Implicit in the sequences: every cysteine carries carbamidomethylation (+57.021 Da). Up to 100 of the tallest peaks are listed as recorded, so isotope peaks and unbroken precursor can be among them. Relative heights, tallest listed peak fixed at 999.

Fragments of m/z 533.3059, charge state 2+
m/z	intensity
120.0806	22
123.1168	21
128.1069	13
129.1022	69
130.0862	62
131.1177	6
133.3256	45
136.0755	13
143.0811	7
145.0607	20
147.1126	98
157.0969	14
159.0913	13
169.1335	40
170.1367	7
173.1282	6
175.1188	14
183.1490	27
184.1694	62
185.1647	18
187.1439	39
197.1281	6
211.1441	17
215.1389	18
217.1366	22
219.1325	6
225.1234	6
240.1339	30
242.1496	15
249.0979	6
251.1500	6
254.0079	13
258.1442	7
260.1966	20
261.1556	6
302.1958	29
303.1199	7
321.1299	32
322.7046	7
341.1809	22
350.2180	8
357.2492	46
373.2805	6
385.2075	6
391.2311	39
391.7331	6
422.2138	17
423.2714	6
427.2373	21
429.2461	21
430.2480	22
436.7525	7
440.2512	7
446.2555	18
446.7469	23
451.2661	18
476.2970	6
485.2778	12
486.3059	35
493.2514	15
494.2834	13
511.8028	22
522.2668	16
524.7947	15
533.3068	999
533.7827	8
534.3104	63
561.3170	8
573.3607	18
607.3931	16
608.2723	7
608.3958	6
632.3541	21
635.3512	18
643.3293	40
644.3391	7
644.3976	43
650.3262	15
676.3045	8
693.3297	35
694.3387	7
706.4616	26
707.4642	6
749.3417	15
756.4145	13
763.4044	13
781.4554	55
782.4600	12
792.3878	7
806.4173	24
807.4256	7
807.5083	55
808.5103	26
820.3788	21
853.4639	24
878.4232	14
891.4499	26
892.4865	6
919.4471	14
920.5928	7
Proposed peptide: (carb)-LQHAAELIK
P(correct): 90%
Other candidates: none
Chemical formula: C47H80N14O14; Error: -0.6 ppm; Matched intensity: 54%; Backbone bonds with an ion: 7 of 8; Species: Homo sapiens; Neutral mass: 1064.597 Da; Residues the ladder does not order: A5-E6
Fragment matches: a1 (129.1022), y1-NH3 (130.0862), y1 (147.1126), b1 (157.0969), y2 (260.1966), y6^2+ (322.7046), y3 (373.2805), int(AAEL) (385.2075), y7^2+ (391.2311), y7^2+ 13C (391.7331), b3 (422.2138), y8-H2O^2+ (446.2555), y8-NH3^2+ (446.7469), b4 (493.2514), parent-NH3^2+ (524.7947), parent^2+ (533.3068), y5 (573.3607), y6 (644.3976), b6-NH3 (676.3045), b6 (693.3297), b6 13C (694.3387), y7 (781.4554), y7 13C (782.4600), b7 (806.4173), b7 13C (807.4256), y8-NH3 (892.4865)

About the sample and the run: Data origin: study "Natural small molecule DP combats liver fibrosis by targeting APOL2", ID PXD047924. The biological source of the sample is Homo sapiens. Recorded for this sample: strain: LX-2; material: hepatic stellate cells (live-cell labeling); comparison: 20 µM DP-PT probe versus 20 µM DP-PT probe plus 100 µM DP. Digestion: trypsin. Peptides were fragmented with HCD and the spectra were recorded on Q Exactive.